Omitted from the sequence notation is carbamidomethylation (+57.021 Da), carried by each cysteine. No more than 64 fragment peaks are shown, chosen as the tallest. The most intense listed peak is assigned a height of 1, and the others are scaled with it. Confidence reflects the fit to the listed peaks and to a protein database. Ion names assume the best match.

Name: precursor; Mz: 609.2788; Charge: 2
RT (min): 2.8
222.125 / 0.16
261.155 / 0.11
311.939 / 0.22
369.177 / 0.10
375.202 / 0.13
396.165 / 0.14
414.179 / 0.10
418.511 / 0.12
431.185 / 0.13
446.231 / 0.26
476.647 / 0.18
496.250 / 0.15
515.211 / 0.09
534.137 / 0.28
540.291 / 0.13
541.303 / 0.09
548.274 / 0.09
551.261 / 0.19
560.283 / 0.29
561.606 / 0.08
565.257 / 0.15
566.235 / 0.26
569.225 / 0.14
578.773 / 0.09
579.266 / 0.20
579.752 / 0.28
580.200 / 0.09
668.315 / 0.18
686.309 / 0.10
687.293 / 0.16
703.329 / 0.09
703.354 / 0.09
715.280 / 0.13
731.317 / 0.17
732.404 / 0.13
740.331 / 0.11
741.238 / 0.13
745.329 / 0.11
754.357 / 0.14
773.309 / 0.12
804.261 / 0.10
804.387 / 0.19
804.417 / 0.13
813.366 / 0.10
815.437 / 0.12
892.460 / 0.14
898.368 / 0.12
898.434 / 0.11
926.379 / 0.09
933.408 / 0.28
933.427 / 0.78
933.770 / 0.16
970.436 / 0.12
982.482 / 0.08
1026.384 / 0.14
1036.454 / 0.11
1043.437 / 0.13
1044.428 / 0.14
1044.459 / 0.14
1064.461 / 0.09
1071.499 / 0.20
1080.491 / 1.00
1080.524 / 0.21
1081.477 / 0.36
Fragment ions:
| m/z | ion |
|---|---|
| 375.202 | y3 |
| 446.231 | y4 |
| 703.329 | y6 |
| 804.387 | y7 |
| 933.427 | y8 |
| 1080.491 | y9 |
| 414.179 | b3 |
| 1043.437 | b9 |
| 686.309 | y6-NH3 |
| 396.165 | b3-H2O |
Candidate peptides:
1) HFETQEAAER (99%)
Molecular formula: C51H76N16O19 | Precursor error: -3.5 ppm | Share of listed intensity explained: 27% | Bond coverage: 7 of 9 | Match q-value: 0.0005 | Species: Mus musculus | Observed mass: 1216.543 Da | Cleavage: one end was not made by the enzyme | Order not shown by the fragments: Q5-E6, A8-E9

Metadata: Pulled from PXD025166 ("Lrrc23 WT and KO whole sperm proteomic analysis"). The sample derives from Mus musculus. Experimental condition: material: sperm; genotype: Lrrc23 knockout; extract: urea lysate, trypsin digest. Digestion was done with trypsin. The mass spectrometer was timsTOF Pro.